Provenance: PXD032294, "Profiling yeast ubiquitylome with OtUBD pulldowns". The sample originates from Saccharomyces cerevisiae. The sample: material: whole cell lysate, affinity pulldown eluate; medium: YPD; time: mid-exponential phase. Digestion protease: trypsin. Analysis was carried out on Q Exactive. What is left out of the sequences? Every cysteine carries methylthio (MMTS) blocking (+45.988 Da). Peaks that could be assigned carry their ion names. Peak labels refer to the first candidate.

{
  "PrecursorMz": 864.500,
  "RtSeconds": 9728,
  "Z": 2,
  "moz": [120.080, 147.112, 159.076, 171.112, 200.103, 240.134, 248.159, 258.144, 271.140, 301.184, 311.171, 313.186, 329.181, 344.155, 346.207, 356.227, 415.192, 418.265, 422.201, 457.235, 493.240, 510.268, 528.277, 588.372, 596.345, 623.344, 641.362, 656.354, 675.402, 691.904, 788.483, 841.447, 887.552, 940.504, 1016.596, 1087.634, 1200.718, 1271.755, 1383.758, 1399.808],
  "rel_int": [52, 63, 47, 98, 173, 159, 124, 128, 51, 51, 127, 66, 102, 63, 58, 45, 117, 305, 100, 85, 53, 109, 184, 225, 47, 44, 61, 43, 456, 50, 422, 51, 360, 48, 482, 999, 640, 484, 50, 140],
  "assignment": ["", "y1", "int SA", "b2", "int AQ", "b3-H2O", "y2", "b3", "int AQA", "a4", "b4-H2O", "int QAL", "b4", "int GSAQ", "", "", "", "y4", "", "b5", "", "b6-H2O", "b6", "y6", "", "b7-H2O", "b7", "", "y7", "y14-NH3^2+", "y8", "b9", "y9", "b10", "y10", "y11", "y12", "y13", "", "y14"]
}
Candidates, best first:
1) LGSAQALAEVISGLGLTK [99%]
Calculated mass: 1726.9829 Da; Share of listed intensity explained: 92%; Bond coverage: 14 of 17; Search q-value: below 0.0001; Protein match: eIF-2-alpha kinase activator GCN1 (GCN1, P33892); Residues: 1664-1681; Neutral mass: 1726.985 Da; Residues whose order the peaks leave open: L1-G2, G13-L14, G15-L16